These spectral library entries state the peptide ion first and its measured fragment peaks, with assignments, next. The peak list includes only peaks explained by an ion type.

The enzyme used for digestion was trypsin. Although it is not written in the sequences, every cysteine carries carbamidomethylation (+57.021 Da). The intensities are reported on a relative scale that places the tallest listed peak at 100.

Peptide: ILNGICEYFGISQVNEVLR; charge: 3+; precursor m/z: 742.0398
341.212 10 b3
398.244 9 b4
613.325 18 y5-NH3
630.345 100 y5
729.418 50 y6
800.394 14 b7
857.492 10 y7
927.482 22 y8-NH3
944.534 78 y8
963.451 11 b8
1110.524 9 b9
1114.631 30 y10
1150.513 14 b10-NH3
1167.557 14 b10
1261.693 7 y11
Confidence: 99%

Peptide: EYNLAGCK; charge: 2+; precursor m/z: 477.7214
265.117 46 a2
307.143 23 y2
364.170 69 y3
389.152 100 b3-H2O
435.197 69 y4
548.276 31 y5
662.327 47 y6
Confidence: 99%

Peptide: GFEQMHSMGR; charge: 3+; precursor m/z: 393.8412
110.073 62 imm H
175.119 43 y1
205.099 16 b2
232.143 17 y2
294.143 25 y5^2
346.156 13 y3-NH3
363.174 28 y3
415.183 15 y7-NH3^2
450.207 100 y4
479.203 25 y8-H2O^2
488.220 12 y8^2
569.256 21 y5-H2O
587.264 72 y5
718.316 50 y6
Confidence: 99%